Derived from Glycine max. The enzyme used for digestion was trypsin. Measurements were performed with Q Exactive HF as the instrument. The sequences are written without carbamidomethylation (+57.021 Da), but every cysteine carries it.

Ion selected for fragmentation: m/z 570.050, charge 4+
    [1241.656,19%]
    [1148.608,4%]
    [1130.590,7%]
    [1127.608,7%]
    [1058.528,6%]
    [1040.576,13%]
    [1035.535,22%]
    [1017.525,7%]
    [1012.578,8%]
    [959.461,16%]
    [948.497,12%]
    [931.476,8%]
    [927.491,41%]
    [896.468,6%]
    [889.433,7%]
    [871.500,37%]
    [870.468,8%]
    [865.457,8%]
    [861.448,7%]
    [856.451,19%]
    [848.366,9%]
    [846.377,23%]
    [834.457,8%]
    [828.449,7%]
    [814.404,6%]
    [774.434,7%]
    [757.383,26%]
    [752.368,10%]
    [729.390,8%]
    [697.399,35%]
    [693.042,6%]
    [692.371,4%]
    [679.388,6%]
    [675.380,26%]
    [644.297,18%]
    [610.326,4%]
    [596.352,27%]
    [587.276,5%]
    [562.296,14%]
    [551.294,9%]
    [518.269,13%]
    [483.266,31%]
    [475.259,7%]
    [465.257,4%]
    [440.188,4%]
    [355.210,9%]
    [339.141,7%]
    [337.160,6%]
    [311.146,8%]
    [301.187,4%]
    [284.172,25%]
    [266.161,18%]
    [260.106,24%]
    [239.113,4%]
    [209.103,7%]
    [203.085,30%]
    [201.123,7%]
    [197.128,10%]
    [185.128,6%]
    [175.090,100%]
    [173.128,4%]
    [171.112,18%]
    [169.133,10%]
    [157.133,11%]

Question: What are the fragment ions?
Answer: 284.172 y2 +HK | 355.210 y3 +A | 483.266 y5 +GA | 596.352 y6 +I | 697.399 y7 +T | 834.457 y8 +H | 948.497 y10 +GG | 1035.535 y11 +S | 518.269 y11^2 | 1148.608 y12 +L | 610.326 y13^2 +A | 692.371 y21^3 | 203.085 b2 +AM | 260.106 b3 +G | 846.377 b8 | 959.461 b9 +I | 1058.528 b10 +V | 266.161 y2-18 | 679.388 y7-18 | 931.476 y10-17 | 1017.525 y11-18 | 175.090 a2 | 157.133 internal AL-28 | 171.112 internal GL | 173.128 internal LS-28 | 185.128 internal AL | 201.123 internal LS | 209.103 internal AH | 239.113 internal HT | 337.160 internal GAAH | 339.141 internal SGGH

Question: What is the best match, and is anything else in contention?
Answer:
#1 AMGLSDRDIVALSGGHTIGAAHK (very strong, 99%)

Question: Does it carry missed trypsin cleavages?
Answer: It contains 1, located after R7.

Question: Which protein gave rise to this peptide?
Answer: L-ascorbate peroxidase (apx2, Q76LA6), residues 148 to 170; it is shared, with other genes numbering 2.

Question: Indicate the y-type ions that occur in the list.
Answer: y2, y3, y5, y6, y7, y8, y10, y11, y12, y13 and y21.

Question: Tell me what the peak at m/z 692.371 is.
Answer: The signal at m/z 692.371 corresponds to y21^3, namely the last 21 residues (GLSDRDIVALSGGHTIGAAHK), charge 3+.